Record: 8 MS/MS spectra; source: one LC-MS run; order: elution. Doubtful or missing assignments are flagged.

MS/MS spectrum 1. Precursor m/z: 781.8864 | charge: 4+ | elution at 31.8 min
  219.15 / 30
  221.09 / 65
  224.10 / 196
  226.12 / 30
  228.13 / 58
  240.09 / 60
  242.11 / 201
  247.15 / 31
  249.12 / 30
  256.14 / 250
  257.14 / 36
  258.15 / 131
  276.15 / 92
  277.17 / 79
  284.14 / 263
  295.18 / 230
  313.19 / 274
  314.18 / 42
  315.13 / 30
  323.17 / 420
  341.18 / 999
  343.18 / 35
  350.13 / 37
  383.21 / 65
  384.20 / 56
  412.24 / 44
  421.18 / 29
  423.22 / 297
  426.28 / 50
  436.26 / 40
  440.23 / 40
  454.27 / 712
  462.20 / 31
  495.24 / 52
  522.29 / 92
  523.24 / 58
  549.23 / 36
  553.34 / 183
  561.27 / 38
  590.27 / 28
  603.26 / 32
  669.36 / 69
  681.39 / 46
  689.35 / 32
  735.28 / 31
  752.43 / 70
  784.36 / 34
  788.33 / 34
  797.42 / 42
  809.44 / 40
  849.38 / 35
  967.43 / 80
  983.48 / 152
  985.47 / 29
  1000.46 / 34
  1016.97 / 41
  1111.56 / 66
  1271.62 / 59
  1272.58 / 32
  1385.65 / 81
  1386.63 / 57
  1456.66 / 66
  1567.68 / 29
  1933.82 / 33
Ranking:
  [+26.0157]-AGSVLVQAGPWVGYEQANC[+57.0215]KGEQFVFEK | high
Share of listed intensity explained: 77%
Ions assigned:
  219.15 / 30 FV-CO internal
  221.09 / 65 GY internal
  224.10 / 196 b3-H2O
  226.12 / 30 AGP internal
  228.13 / 58 VQ internal
  240.09 / 60 ?
  242.11 / 201 b3
  247.15 / 31 FV internal
  249.12 / 30 ?
  256.14 / 250 PW-CO internal
  257.14 / 36 ?
  258.15 / 131 ?
  276.15 / 92 y2
  277.17 / 79 ?
  284.14 / 263 PW internal
  295.18 / 230 ?
  313.19 / 274 a4
  314.18 / 42 ?
  315.13 / 30 ?
  323.17 / 420 b4-H2O
  341.18 / 999 b4
  343.18 / 35 ?
  350.13 / 37 ?
  383.21 / 65 ?
  384.20 / 56 ?
  412.24 / 44 ?
  421.18 / 29 ?
  423.22 / 297 y3
  426.28 / 50 ?
  436.26 / 40 b5-H2O
  440.23 / 40 GPWV internal
  454.27 / 712 b5
  462.20 / 31 GEQF internal
  495.24 / 52 ?
  522.29 / 92 y4
  523.24 / 58 ?
  549.23 / 36 ?
  553.34 / 183 b6
  561.27 / 38 ?
  590.27 / 28 ?
  603.26 / 32 ?
  669.36 / 69 y5
  681.39 / 46 b7
  689.35 / 32 ?
  735.28 / 31 ?
  752.43 / 70 b8
  784.36 / 34 y13-NH3 2+
  788.33 / 34 ?
  797.42 / 42 y6
  809.44 / 40 b9
  849.38 / 35 ?
  967.43 / 80 y16 2+
  983.48 / 152 y8
  985.47 / 29 ?
  1000.46 / 34 ?
  1016.97 / 41 y17 2+
  1111.56 / 66 y9
  1271.62 / 59 y10
  1272.58 / 32 ?
  1385.65 / 81 y11
  1386.63 / 57 ?
  1456.66 / 66 y12
  1567.68 / 29 ?
  1933.82 / 33 ?

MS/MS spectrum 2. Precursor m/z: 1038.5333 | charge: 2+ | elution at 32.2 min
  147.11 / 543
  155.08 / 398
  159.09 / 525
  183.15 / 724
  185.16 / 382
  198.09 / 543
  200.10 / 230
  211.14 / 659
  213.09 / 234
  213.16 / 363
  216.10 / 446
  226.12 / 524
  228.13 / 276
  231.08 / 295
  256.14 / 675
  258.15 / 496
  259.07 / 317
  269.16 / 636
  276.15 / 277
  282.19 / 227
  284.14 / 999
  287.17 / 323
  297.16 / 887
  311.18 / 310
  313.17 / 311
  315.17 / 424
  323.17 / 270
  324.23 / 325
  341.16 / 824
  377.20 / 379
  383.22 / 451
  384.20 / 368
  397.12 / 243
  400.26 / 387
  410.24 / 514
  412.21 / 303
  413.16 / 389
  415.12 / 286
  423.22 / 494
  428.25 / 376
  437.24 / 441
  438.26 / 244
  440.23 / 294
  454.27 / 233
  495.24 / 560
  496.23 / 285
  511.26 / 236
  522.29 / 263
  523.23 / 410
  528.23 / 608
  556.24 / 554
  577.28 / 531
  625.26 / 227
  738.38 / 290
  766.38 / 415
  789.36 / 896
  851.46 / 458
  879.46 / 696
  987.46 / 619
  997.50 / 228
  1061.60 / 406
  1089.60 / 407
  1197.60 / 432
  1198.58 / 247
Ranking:
  M[+15.9949]E[-18.0106]SPIPILPLPTPDAETEK | moderate
  M[+15.9949]ES[-18.0106]PIPILPLPTPDAETEK | very low
The peaks do not settle the modification site.
Ions assigned (best match):
  147.11 / 543 y1
  155.08 / 398 ?
  159.09 / 525 ?
  183.15 / 724 ?
  185.16 / 382 ?
  198.09 / 543 ?
  200.10 / 230 ?
  211.14 / 659 ?
  213.09 / 234 ?
  213.16 / 363 ?
  216.10 / 446 ?
  226.12 / 524 ?
  228.13 / 276 ?
  231.08 / 295 a2
  256.14 / 675 ?
  258.15 / 496 ?
  259.07 / 317 b2
  269.16 / 636 ?
  276.15 / 277 y2
  282.19 / 227 ?
  284.14 / 999 ?
  287.17 / 323 ?
  297.16 / 887 ?
  311.18 / 310 ?
  313.17 / 311 ?
  315.17 / 424 ?
  323.17 / 270 ?
  324.23 / 325 IPI internal
  341.16 / 824 ?
  377.20 / 379 y3
  383.22 / 451 ?
  384.20 / 368 ?
  397.12 / 243 ?
  400.26 / 387 ?
  410.24 / 514 ?
  412.21 / 303 ?
  413.16 / 389 ?
  415.12 / 286 ?
  423.22 / 494 ?
  428.25 / 376 ?
  437.24 / 441 ?
  438.26 / 244 ?
  440.23 / 294 ?
  454.27 / 233 ?
  495.24 / 560 ?
  496.23 / 285 ?
  511.26 / 236 ?
  522.29 / 263 ?
  523.23 / 410 ?
  528.23 / 608 ?
  556.24 / 554 b5
  577.28 / 531 y5
  625.26 / 227 ?
  738.38 / 290 a7
  766.38 / 415 b7
  789.36 / 896 y7
  851.46 / 458 a8
  879.46 / 696 b8
  987.46 / 619 y9
  997.50 / 228 ?
  1061.60 / 406 a10
  1089.60 / 407 b10
  1197.60 / 432 y11
  1198.58 / 247 ?

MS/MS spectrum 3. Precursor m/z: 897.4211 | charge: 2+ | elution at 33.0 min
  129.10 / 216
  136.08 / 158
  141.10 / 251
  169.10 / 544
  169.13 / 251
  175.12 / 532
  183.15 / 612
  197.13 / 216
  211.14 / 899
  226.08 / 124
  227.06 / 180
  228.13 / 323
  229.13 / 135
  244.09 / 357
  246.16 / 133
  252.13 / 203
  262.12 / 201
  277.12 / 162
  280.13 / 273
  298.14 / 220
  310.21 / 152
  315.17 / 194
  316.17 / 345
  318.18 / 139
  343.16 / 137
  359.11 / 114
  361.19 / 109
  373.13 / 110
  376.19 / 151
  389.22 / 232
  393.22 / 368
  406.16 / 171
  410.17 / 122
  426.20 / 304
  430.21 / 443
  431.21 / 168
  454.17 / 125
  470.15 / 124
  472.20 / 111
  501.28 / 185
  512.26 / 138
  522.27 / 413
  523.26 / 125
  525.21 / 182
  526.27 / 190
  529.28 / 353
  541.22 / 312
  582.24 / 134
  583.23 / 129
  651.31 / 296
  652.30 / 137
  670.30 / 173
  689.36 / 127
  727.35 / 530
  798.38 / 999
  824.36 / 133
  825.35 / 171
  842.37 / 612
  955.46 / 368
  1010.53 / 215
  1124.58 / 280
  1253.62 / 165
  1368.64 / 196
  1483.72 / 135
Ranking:
  [-18.0106]-ESVQDENLVFEEFAR | moderate
Ions assigned:
  129.10 / 216 ?
  136.08 / 158 ?
  141.10 / 251 ?
  169.10 / 544 ?
  169.13 / 251 ?
  175.12 / 532 y1
  183.15 / 612 ?
  197.13 / 216 ?
  211.14 / 899 ?
  226.08 / 124 ?
  227.06 / 180 ?
  228.13 / 323 ?
  229.13 / 135 y2-NH3
  244.09 / 357 ?
  246.16 / 133 y2
  252.13 / 203 ?
  262.12 / 201 ?
  277.12 / 162 ?
  280.13 / 273 b3-H2O
  298.14 / 220 b3
  310.21 / 152 ?
  315.17 / 194 SVQ internal
  316.17 / 345 ?
  318.18 / 139 ?
  343.16 / 137 VQD internal
  359.11 / 114 ?
  361.19 / 109 ?
  373.13 / 110 ?
  376.19 / 151 y3-NH3
  389.22 / 232 ?
  393.22 / 368 y3
  406.16 / 171 FEE internal
  410.17 / 122 ?
  426.20 / 304 b4
  430.21 / 443 ?
  431.21 / 168 ?
  454.17 / 125 ?
  470.15 / 124 ?
  472.20 / 111 VQDE internal
  501.28 / 185 ?
  512.26 / 138 ?
  522.27 / 413 y4
  523.26 / 125 ?
  525.21 / 182 ?
  526.27 / 190 ?
  529.28 / 353 ?
  541.22 / 312 b5
  582.24 / 134 ?
  583.23 / 129 ?
  651.31 / 296 y5
  652.30 / 137 ?
  670.30 / 173 ?
  689.36 / 127 ?
  727.35 / 530 ?
  798.38 / 999 y6
  824.36 / 133 ?
  825.35 / 171 ?
  842.37 / 612 ?
  955.46 / 368 ?
  1010.53 / 215 y8
  1124.58 / 280 y9
  1253.62 / 165 y10
  1368.64 / 196 y11
  1483.72 / 135 ?

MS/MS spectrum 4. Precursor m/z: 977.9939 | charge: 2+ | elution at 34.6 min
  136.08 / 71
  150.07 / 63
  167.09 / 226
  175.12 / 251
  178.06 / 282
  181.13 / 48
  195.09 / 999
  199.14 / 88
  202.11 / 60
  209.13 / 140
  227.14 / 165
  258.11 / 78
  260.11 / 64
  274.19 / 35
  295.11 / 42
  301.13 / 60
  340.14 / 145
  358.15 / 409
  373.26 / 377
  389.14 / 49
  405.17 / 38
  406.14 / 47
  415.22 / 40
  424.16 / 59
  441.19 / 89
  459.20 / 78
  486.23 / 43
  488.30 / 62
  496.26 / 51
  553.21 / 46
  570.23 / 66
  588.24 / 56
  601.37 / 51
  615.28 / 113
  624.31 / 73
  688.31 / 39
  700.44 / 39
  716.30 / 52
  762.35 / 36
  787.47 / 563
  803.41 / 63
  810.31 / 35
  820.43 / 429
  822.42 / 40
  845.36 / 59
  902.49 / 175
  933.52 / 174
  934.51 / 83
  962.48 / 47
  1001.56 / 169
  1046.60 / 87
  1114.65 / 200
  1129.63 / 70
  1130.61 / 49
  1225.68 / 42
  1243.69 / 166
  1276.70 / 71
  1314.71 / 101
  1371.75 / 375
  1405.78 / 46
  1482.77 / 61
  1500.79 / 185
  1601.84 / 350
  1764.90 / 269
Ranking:
  [+42.0106]-LAMQEFM[+15.9949]ILPVGASSFR | high
Share of listed intensity explained: 22%
Ions assigned:
  136.08 / 71 ?
  150.07 / 63 ?
  167.09 / 226 ?
  175.12 / 251 y1
  178.06 / 282 ?
  181.13 / 48 ?
  195.09 / 999 ?
  199.14 / 88 a2
  202.11 / 60 ?
  209.13 / 140 b2-H2O
  227.14 / 165 b2
  258.11 / 78 ?
  260.11 / 64 ?
  274.19 / 35 ?
  295.11 / 42 ?
  301.13 / 60 ?
  340.14 / 145 ?
  358.15 / 409 ?
  373.26 / 377 ?
  389.14 / 49 ?
  405.17 / 38 ?
  406.14 / 47 ?
  415.22 / 40 ?
  424.16 / 59 ?
  441.19 / 89 ?
  459.20 / 78 ?
  486.23 / 43 b4
  488.30 / 62 ?
  496.26 / 51 y4
  553.21 / 46 ?
  570.23 / 66 ?
  588.24 / 56 ?
  601.37 / 51 ?
  615.28 / 113 b5
  624.31 / 73 y6
  688.31 / 39 ?
  700.44 / 39 ?
  716.30 / 52 ?
  762.35 / 36 b6
  787.47 / 563 ?
  803.41 / 63 y8-NH3
  810.31 / 35 ?
  820.43 / 429 y8
  822.42 / 40 ?
  845.36 / 59 ?
  902.49 / 175 ?
  933.52 / 174 y9
  934.51 / 83 ?
  962.48 / 47 ?
  1001.56 / 169 ?
  1046.60 / 87 y10
  1114.65 / 200 ?
  1129.63 / 70 y11-CH4SO
  1130.61 / 49 ?
  1225.68 / 42 ?
  1243.69 / 166 ?
  1276.70 / 71 y12-CH4SO
  1314.71 / 101 ?
  1371.75 / 375 ?
  1405.78 / 46 ?
  1482.77 / 61 b14-CH4SO
  1500.79 / 185 ?
  1601.84 / 350 ?
  1764.90 / 269 ?

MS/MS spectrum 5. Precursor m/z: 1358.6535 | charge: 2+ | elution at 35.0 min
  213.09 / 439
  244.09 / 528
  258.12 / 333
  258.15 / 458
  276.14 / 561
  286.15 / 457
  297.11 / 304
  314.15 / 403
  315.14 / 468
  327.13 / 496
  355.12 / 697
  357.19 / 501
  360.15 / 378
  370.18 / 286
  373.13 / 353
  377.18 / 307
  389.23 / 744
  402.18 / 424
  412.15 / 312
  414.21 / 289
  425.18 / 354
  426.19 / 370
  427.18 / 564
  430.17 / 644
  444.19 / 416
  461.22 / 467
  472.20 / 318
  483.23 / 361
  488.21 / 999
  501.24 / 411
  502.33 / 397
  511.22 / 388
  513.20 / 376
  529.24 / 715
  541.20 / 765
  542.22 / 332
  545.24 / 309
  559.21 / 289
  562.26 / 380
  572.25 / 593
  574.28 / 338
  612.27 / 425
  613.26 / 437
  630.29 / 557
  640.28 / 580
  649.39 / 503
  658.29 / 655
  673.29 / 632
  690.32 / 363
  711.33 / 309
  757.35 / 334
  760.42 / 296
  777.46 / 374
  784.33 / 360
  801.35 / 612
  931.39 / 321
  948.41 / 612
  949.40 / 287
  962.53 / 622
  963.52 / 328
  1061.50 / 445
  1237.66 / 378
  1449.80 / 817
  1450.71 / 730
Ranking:
  VEN[+0.9840]GAWVAFEYPDFQGQQFILEK | moderate
Ions assigned:
  213.09 / 439 ?
  244.09 / 528 ?
  258.12 / 333 ?
  258.15 / 458 ?
  276.14 / 561 ?
  286.15 / 457 ?
  297.11 / 304 ?
  314.15 / 403 ?
  315.14 / 468 ?
  327.13 / 496 ?
  355.12 / 697 ?
  357.19 / 501 ?
  360.15 / 378 ?
  370.18 / 286 ?
  373.13 / 353 ?
  377.18 / 307 ?
  389.23 / 744 ?
  402.18 / 424 ?
  412.15 / 312 ?
  414.21 / 289 ?
  425.18 / 354 ?
  426.19 / 370 ?
  427.18 / 564 ?
  430.17 / 644 ?
  444.19 / 416 ?
  461.22 / 467 ?
  472.20 / 318 b5
  483.23 / 361 ?
  488.21 / 999 ?
  501.24 / 411 ?
  502.33 / 397 ?
  511.22 / 388 ?
  513.20 / 376 ?
  529.24 / 715 ?
  541.20 / 765 ?
  542.22 / 332 ?
  545.24 / 309 ?
  559.21 / 289 ?
  562.26 / 380 ?
  572.25 / 593 ?
  574.28 / 338 ?
  612.27 / 425 ?
  613.26 / 437 ?
  630.29 / 557 a6
  640.28 / 580 b6-H2O
  649.39 / 503 y5
  658.29 / 655 b6
  673.29 / 632 ?
  690.32 / 363 ?
  711.33 / 309 ?
  757.35 / 334 b7
  760.42 / 296 ?
  777.46 / 374 ?
  784.33 / 360 ?
  801.35 / 612 ?
  931.39 / 321 ?
  948.41 / 612 ?
  949.40 / 287 ?
  962.53 / 622 y8
  963.52 / 328 ?
  1061.50 / 445 ?
  1237.66 / 378 y10
  1449.80 / 817 ?
  1450.71 / 730 ?

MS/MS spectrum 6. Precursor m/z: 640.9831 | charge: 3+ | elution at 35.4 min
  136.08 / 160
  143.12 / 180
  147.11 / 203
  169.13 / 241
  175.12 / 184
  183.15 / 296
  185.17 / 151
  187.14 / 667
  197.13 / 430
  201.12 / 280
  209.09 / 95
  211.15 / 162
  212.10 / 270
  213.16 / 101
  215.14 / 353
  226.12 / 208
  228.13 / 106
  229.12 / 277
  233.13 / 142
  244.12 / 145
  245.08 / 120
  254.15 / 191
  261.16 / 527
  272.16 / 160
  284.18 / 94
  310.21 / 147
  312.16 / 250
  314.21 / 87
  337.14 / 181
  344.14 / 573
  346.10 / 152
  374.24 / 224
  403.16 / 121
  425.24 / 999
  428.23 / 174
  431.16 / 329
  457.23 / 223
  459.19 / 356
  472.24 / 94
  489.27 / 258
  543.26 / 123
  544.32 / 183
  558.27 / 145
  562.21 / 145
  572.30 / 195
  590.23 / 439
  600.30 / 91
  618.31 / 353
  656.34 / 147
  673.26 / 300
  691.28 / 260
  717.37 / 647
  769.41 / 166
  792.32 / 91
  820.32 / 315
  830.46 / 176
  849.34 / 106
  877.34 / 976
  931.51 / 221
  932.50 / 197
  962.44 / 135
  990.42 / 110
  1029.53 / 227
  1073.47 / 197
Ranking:
  M[+15.9949]TD[-18.0106]IMTEGITIVEDINK | low
  M[+15.9949]T[-18.0106]DIMTEGITIVEDINK | very low
The peaks do not settle the modification site.
Ions assigned (best match):
  136.08 / 160 ?
  143.12 / 180 ?
  147.11 / 203 y1
  169.13 / 241 ?
  175.12 / 184 ?
  183.15 / 296 ?
  185.17 / 151 ?
  187.14 / 667 ?
  197.13 / 430 ?
  201.12 / 280 ?
  209.09 / 95 ?
  211.15 / 162 ?
  212.10 / 270 ?
  213.16 / 101 ?
  215.14 / 353 ?
  226.12 / 208 ?
  228.13 / 106 ?
  229.12 / 277 ?
  233.13 / 142 ?
  244.12 / 145 ?
  245.08 / 120 ?
  254.15 / 191 ?
  261.16 / 527 ?
  272.16 / 160 ?
  284.18 / 94 ?
  310.21 / 147 ?
  312.16 / 250 TD[-18.0106]I internal
  314.21 / 87 TIV internal
  337.14 / 181 ?
  344.14 / 573 VED internal
  346.10 / 152 b3
  374.24 / 224 y3
  403.16 / 121 ?
  425.24 / 999 ?
  428.23 / 174 ?
  431.16 / 329 ?
  457.23 / 223 IVED internal
  459.19 / 356 b4
  472.24 / 94 y4-NH3
  489.27 / 258 y4
  543.26 / 123 ?
  544.32 / 183 ?
  558.27 / 145 ?
  562.21 / 145 ?
  572.30 / 195 ?
  590.23 / 439 b5
  600.30 / 91 y5-H2O
  618.31 / 353 y5
  656.34 / 147 ?
  673.26 / 300 b6-H2O
  691.28 / 260 b6
  717.37 / 647 y6
  769.41 / 166 ?
  792.32 / 91 a7
  820.32 / 315 b7
  830.46 / 176 y7
  849.34 / 106 a8
  877.34 / 976 b8
  931.51 / 221 y8
  932.50 / 197 ?
  962.44 / 135 ?
  990.42 / 110 b9
  1029.53 / 227 ?
  1073.47 / 197 b10-H2O

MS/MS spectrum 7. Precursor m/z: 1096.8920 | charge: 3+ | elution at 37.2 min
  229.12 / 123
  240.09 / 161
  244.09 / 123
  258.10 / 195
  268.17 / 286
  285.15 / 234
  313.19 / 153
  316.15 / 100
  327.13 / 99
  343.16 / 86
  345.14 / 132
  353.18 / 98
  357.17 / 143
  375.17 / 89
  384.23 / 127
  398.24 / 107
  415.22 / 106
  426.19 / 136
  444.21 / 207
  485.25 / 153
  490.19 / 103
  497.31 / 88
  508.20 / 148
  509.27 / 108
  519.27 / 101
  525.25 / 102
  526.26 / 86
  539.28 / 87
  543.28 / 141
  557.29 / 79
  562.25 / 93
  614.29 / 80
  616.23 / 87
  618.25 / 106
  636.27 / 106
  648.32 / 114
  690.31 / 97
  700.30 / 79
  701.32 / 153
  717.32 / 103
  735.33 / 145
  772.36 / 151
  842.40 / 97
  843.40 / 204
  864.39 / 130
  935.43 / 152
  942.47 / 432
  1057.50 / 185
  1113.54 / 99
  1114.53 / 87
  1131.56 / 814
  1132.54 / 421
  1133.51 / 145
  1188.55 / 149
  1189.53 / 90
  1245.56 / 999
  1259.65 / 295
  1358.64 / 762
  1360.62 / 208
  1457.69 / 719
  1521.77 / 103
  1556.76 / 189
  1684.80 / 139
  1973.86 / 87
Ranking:
  VSVEQIANVVLYSSDYYVKPVASEETQE[+14.0157]K | very low
Ions assigned:
  229.12 / 123 ?
  240.09 / 161 ?
  244.09 / 123 ?
  258.10 / 195 ?
  268.17 / 286 b3-H2O
  285.15 / 234 ANV internal
  313.19 / 153 QIA internal
  316.15 / 100 y5-NH3 2+
  327.13 / 99 ?
  343.16 / 86 ?
  345.14 / 132 ?
  353.18 / 98 ?
  357.17 / 143 VEQ internal
  375.17 / 89 ?
  384.23 / 127 ANVV internal
  398.24 / 107 ?
  415.22 / 106 b4
  426.19 / 136 ?
  444.21 / 207 SVEQ internal
  485.25 / 153 ?
  490.19 / 103 ?
  497.31 / 88 ?
  508.20 / 148 ?
  509.27 / 108 ?
  519.27 / 101 y4
  525.25 / 102 ?
  526.26 / 86 ?
  539.28 / 87 ?
  543.28 / 141 b5
  557.29 / 79 ?
  562.25 / 93 ?
  614.29 / 80 ?
  616.23 / 87 ?
  618.25 / 106 ?
  636.27 / 106 ?
  648.32 / 114 y5
  690.31 / 97 ?
  700.30 / 79 ?
  701.32 / 153 ?
  717.32 / 103 ?
  735.33 / 145 ?
  772.36 / 151 ?
  842.40 / 97 ?
  843.40 / 204 ?
  864.39 / 130 y7
  935.43 / 152 y8
  942.47 / 432 ?
  1057.50 / 185 ?
  1113.54 / 99 y10-H2O
  1114.53 / 87 y10-NH3
  1131.56 / 814 y10
  1132.54 / 421 ?
  1133.51 / 145 ?
  1188.55 / 149 ?
  1189.53 / 90 ?
  1245.56 / 999 ?
  1259.65 / 295 y11
  1358.64 / 762 ?
  1360.62 / 208 ?
  1457.69 / 719 ?
  1521.77 / 103 y13
  1556.76 / 189 ?
  1684.80 / 139 ?
  1973.86 / 87 ?

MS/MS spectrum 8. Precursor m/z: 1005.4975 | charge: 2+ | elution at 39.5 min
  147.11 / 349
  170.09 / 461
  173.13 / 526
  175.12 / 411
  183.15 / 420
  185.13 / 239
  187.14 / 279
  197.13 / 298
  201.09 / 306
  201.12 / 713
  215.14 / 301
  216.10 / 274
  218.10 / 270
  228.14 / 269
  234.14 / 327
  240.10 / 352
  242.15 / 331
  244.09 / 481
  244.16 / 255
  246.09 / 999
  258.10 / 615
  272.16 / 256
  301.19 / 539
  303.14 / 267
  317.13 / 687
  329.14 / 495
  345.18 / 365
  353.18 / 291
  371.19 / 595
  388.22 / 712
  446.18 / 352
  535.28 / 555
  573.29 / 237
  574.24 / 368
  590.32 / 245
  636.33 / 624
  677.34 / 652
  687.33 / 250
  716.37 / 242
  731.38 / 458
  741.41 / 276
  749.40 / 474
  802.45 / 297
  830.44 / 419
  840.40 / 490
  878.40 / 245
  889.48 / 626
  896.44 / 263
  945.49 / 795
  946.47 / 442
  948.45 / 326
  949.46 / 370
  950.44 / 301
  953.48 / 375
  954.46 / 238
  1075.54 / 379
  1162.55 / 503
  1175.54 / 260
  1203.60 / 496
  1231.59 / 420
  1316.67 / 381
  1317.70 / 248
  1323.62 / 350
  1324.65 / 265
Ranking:
  NMAEQIIQEIYSQVQ[+0.9840]SK | moderate
  NMAEQIIQEIYSQ[+0.9840]VQSK | very low
The peaks do not settle the modification site.
Ions assigned (best match):
  147.11 / 349 y1
  170.09 / 461 ?
  173.13 / 526 ?
  175.12 / 411 ?
  183.15 / 420 ?
  185.13 / 239 ?
  187.14 / 279 ?
  197.13 / 298 ?
  201.09 / 306 ?
  201.12 / 713 ?
  215.14 / 301 ?
  216.10 / 274 ?
  218.10 / 270 a2
  228.14 / 269 ?
  234.14 / 327 y2
  240.10 / 352 ?
  242.15 / 331 ?
  244.09 / 481 ?
  244.16 / 255 ?
  246.09 / 999 b2
  258.10 / 615 ?
  272.16 / 256 ?
  301.19 / 539 ?
  303.14 / 267 ?
  317.13 / 687 b3
  329.14 / 495 AEQ internal
  345.18 / 365 y3-H2O
  353.18 / 291 EQI-H2O internal
  371.19 / 595 EQI internal
  388.22 / 712 ?
  446.18 / 352 b4
  535.28 / 555 ?
  573.29 / 237 y5-NH3
  574.24 / 368 b5
  590.32 / 245 y5
  636.33 / 624 ?
  677.34 / 652 y6
  687.33 / 250 b6
  716.37 / 242 ?
  731.38 / 458 ?
  741.41 / 276 ?
  749.40 / 474 ?
  802.45 / 297 ?
  830.44 / 419 ?
  840.40 / 490 y7
  878.40 / 245 ?
  889.48 / 626 ?
  896.44 / 263 ?
  945.49 / 795 ?
  946.47 / 442 ?
  948.45 / 326 ?
  949.46 / 370 ?
  950.44 / 301 ?
  953.48 / 375 y8
  954.46 / 238 ?
  1075.54 / 379 ?
  1162.55 / 503 ?
  1175.54 / 260 ?
  1203.60 / 496 ?
  1231.59 / 420 ?
  1316.67 / 381 ?
  1317.70 / 248 ?
  1323.62 / 350 ?
  1324.65 / 265 ?

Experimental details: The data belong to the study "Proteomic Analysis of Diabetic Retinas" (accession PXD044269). The sample was sourced from Mus musculus. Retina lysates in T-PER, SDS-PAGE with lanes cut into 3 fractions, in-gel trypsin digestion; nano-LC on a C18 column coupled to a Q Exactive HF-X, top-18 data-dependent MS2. Proteolysis: trypsin. Fragmentation = HCD.